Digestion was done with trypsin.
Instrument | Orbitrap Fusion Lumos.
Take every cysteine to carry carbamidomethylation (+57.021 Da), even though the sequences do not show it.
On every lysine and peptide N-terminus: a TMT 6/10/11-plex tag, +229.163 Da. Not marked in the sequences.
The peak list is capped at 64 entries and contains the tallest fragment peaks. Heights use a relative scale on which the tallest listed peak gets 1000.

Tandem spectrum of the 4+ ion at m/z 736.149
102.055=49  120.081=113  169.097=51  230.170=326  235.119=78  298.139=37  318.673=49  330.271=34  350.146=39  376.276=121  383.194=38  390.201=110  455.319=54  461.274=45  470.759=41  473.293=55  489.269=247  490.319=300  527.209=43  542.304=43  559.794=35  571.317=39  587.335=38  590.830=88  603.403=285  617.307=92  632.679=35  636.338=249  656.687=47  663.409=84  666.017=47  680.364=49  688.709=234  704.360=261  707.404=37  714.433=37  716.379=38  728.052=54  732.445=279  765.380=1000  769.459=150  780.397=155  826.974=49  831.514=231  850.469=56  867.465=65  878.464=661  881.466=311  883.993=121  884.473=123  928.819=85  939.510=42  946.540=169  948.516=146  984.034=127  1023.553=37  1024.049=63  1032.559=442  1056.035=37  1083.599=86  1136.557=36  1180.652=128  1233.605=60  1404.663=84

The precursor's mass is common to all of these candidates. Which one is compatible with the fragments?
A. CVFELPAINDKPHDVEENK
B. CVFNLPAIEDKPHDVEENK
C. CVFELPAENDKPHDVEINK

The answer is C, CVFELPAENDKPHDVEINK.

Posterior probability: 99%
Annotated peaks:
m/z 376.276: y1 +K
m/z 490.319: y2 +N
m/z 603.403: y3 +I
m/z 732.445: y4 +E
m/z 831.514: y5 +V
m/z 946.540: y6 +D
m/z 1083.599: y7 +H
m/z 542.304: y7^2+
m/z 1180.652: y8 +P
m/z 590.830: y8^2+
m/z 769.459: y9^2+ +K
m/z 826.974: y10^2+ +D
m/z 883.993: y11^2+ +N
m/z 948.516: y12^2+ +E
m/z 632.679: y12^3+
m/z 984.034: y13^2+ +A
m/z 1032.559: y14^2+ +P
m/z 688.709: y14^3+
m/z 390.201: b1 +C
m/z 489.269: b2 +V
m/z 636.338: b3 +F
m/z 765.380: b4 +E
m/z 878.464: b5 +L
m/z 1404.663: b10
m/z 881.466: b11^2+ +K
m/z 666.017: b13^3+ +PH
m/z 1056.035: b14^2+ +D
m/z 704.360: b14^3+
m/z 780.397: b16^3+ +VE
m/z 473.293: y2-NH3
m/z 714.433: y4-H2O
m/z 939.510: y12-H2O^2+
m/z 1023.553: y14-H2O^2+
m/z 1024.049: y14-NH3^2+
m/z 461.274: a2
m/z 850.469: a5
m/z 169.097: int(PA)
m/z 235.119: int(PH)
m/z 298.139: int(PAE)
m/z 350.146: int(PHD)
m/z 455.319: int(KP)
m/z 527.209: int(PAEND)
m/z 587.335: int(NDK)
m/z 707.404: int(DKPH)
m/z 716.379: int(ENDK)
m/z 884.473: int(PAENDK)
m/z 102.055: immonium E
m/z 120.081: immonium F
m/z 230.170: whole tag